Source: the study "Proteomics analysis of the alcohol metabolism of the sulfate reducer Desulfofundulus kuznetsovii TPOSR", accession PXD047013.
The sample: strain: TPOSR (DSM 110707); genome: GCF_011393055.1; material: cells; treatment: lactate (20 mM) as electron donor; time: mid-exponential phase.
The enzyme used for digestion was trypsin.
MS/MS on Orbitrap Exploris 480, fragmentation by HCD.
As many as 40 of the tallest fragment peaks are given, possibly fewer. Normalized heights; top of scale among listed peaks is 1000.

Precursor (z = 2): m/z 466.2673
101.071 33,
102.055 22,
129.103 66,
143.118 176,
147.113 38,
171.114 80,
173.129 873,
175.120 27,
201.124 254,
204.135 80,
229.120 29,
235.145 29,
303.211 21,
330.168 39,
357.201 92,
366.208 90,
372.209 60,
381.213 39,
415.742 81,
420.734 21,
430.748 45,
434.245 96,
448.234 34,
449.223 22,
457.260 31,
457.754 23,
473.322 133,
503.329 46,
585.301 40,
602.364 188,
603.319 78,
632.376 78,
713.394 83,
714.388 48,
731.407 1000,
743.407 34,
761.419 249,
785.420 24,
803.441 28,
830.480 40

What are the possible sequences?
TVEEGLRK [firm]

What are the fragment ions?
y(6)+ = 731.407; a(2)+ = 173.129; b(2)+ = 201.124; y(5)+ = 602.364; internal GL-CO = 143.118; y(4)+ = 473.322; y(6)-H2O++ = 357.201; y(6)++ = 366.208; y(6)-H2O+ = 713.394; y(7)++ = 415.742; internal GL = 171.114; y(1)-H2O+ = 129.103; y(6)-NH3+ = 714.388; y(7)+ = 830.480; b(3)+ = 330.168; y(1)+ = 147.113; precursor-H2O++ = 457.260; internal VE = 229.120; b(7)+ = 785.420; precursor-NH3++ = 457.754; immonium E = 102.055

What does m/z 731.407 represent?
mz=731.407; ion=y(6)+; description=the last 6 residues (EEGLRK), charge 1+

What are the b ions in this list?
b2, b3 and b7.

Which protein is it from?
DUF1640 domain-containing protein (SAMN02745219_02317, A0A1M6IH88, Desulfofundulus thermosubterraneus), residues 94 to 101.

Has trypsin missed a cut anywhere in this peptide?
The chain stayed uncut after R7, which makes 1.